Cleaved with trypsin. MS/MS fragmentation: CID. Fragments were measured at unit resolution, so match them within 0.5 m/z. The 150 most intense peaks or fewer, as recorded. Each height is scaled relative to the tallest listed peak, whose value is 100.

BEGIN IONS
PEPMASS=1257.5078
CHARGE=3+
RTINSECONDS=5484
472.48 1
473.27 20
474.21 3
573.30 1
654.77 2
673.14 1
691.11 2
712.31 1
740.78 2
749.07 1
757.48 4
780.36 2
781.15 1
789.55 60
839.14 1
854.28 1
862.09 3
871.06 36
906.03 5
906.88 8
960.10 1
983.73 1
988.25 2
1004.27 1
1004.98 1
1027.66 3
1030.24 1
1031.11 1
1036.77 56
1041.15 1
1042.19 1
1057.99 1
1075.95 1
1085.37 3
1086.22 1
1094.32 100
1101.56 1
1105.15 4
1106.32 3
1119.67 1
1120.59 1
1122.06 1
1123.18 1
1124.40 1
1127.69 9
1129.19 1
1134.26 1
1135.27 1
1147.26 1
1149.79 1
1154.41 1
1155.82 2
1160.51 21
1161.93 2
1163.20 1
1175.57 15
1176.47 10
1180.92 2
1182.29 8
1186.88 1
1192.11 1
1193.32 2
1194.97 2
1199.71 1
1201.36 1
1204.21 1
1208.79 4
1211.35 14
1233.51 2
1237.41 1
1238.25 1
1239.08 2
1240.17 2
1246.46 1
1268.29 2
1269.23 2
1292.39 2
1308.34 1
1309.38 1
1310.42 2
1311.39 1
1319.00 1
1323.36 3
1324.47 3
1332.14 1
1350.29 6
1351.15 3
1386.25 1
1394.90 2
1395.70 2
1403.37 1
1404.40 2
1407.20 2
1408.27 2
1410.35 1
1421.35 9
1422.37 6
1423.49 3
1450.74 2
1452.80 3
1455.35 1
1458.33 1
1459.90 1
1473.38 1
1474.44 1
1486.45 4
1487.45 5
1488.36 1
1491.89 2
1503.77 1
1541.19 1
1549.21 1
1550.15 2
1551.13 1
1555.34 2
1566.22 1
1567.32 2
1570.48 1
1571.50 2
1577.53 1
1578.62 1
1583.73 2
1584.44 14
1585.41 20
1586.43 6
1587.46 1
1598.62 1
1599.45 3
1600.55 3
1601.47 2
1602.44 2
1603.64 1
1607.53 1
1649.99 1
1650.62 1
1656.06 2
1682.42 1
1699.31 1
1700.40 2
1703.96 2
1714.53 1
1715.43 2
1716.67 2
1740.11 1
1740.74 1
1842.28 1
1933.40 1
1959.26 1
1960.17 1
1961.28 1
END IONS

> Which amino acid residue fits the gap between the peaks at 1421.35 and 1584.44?
The two peaks differ by 163.09; this matches tyrosine (Y), residue mass 163.06.

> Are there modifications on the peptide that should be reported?
Yes, it is modified: acetylation on the N-terminus, phosphorylation on S9, oxidation on M24 and a TMT 6/10/11-plex tag on K30.

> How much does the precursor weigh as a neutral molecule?
It comes to 3769.502 Da, via (m/z − 1.00728) × 3.

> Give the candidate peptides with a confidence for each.
[+42.0106]-SYPADDYES[+79.9663]EAAYDPYAYPGDYDM[+15.9949]HTGDPK[+229.1629] (prob. 98%)

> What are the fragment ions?
1094.32 (y(17)^2); 789.55 (y(12)^2); 1036.77 (y(16)^2); 871.06 (y(13)^2); 1160.51 (y(28)^3); 473.27 (y(2)); 1175.57 (y(18)^2); 1584.44 (b(13)); 1211.35 (y(19)^2); 1127.69 (y(27)^3 or y(28)-98^3); 1421.35 (b(12)); 1422.37 (b(12) iso1); 1350.29 (b(11)); 1486.45 (b(13)-98); 1351.15 (b(11) iso1); 1323.36 (b(12)-98); 474.21 (y(2) iso1); 1324.47 (b(12)-98 iso1); 988.25 (y(15)^2)